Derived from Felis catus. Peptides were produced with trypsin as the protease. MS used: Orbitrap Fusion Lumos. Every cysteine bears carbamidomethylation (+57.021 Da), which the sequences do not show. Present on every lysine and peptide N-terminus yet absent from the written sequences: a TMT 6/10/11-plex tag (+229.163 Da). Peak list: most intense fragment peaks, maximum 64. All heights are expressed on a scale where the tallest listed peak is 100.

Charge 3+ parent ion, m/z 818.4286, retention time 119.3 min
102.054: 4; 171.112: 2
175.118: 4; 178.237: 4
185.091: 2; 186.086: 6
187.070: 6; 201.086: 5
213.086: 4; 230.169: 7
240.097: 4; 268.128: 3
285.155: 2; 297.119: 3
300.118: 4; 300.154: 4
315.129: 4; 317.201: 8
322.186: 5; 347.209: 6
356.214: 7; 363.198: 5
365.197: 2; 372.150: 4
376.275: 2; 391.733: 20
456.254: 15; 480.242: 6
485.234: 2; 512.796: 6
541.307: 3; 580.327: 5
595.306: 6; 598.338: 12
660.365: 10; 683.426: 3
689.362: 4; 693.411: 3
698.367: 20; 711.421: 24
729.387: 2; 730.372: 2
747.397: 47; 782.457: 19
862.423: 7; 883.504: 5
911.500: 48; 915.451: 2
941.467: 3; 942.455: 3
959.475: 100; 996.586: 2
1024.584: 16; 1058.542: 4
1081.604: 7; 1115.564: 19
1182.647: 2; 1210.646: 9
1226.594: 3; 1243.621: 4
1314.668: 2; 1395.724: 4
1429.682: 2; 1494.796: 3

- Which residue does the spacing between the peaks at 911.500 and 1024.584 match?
  Spacing 113.084 -> leucine or isoleucine (L/I), residue mass 113.084.

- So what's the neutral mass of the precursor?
  2452.264 Da, the result of (m/z minus 1.00728) times 3.

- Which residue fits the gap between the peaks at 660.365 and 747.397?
  The separation is 87.032, consistent with serine (S) at residue mass 87.032.

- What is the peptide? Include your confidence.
  - SPPSLAELGEQGVPDSPTVTSR	very strong

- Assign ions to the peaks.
  175.118 is y1; 363.198 is y3; 660.365 is y6; 747.397 is y7; 862.423 is y8; 959.475 is y9; 480.242 is y9 2+; 1058.542 is y10; 1115.564 is y11; 1243.621 is y12; 1429.682 is y14; 317.201 is b1; 598.338 is b4; 711.421 is b5; 782.457 is b6; 911.500 is b7; 1024.584 is b8; 1081.604 is b9; 1210.646 is b10; 1395.724 is b12; 1494.796 is b13; 729.387 is y7-H2O; 730.372 is y7-NH3; 365.197 is y7-H2O 2+; 941.467 is y9-H2O; 942.455 is y9-NH3; 1226.594 is y12-NH3; 580.327 is b4-H2O; 693.411 is b5-H2O; 683.426 is a5; 883.504 is a7; 996.586 is a8; 1182.647 is a10; 171.112 is int. LG; 185.091 is int. PS; 186.086 is int. QG; 187.070 is int. GE; 201.086 is int. AE; 213.086 is int. PD; 285.155 is int. QGV; 297.119 is int. GEQ-H2O; 300.118 is int. PDS; 300.154 is int. ELG; 315.129 is int. GEQ; 372.150 is int. GEQG; 595.306 is int. PPSLAE; 102.054 is immonium E; 230.169 is cleaved tag

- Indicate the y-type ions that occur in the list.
  y1, y3, y6, y7, y8, y9, y10, y11, y12 and y14.

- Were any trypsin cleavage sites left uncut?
  It has none.

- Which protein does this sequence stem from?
  Ladinin 1 (LAD1, A0ABI7W7V4), residues 306 to 327.

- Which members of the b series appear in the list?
  b1, b4, b5, b6, b7, b8, b9, b10, b12 and b13.